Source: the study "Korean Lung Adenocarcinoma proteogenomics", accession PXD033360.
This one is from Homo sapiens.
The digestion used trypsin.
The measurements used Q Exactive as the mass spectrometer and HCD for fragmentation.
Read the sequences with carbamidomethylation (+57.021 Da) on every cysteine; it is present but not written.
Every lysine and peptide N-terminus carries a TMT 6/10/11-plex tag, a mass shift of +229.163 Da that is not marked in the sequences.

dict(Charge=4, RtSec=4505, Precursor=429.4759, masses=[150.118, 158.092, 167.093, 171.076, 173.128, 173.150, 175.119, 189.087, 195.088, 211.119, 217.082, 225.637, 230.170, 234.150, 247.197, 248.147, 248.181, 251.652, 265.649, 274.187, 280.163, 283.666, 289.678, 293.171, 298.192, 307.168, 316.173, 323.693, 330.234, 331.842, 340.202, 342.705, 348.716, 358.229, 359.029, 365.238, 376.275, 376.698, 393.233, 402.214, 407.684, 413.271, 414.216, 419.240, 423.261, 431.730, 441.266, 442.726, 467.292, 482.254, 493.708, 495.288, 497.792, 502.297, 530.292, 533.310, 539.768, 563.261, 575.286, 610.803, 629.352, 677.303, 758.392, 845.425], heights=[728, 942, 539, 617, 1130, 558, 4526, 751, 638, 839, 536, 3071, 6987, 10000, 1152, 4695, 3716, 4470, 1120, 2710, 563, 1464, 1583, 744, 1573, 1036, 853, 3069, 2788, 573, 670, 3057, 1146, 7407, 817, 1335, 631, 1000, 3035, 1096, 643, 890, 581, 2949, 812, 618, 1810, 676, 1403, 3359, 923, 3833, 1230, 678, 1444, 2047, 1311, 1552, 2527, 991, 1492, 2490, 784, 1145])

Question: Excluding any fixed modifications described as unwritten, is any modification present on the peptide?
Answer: Negative.

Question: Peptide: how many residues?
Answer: 13 amino acid residues.

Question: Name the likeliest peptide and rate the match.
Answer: QHAADTSEARPFR [near certain]

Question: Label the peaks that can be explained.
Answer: 175.119: y1, 419.240: y3, 323.693: y5 2+, 431.730: y7 2+, 482.254: y8 2+, 539.768: y9 2+, 575.286: y10 2+, 610.803: y11 2+, 358.229: b1, 495.288: b2, 248.147: b2 2+, 283.666: b3 2+, 376.698: b5 2+, 158.092: y1-NH3, 402.214: y3-NH3, 629.352: y5-NH3, 758.392: y6-NH3, 845.425: y7-NH3, 330.234: a1, 467.292: a2, 230.170: cleaved tag

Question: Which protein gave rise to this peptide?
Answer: SPATS2-like protein (SPATS2L, Q9NUQ6), residues 512 to 524.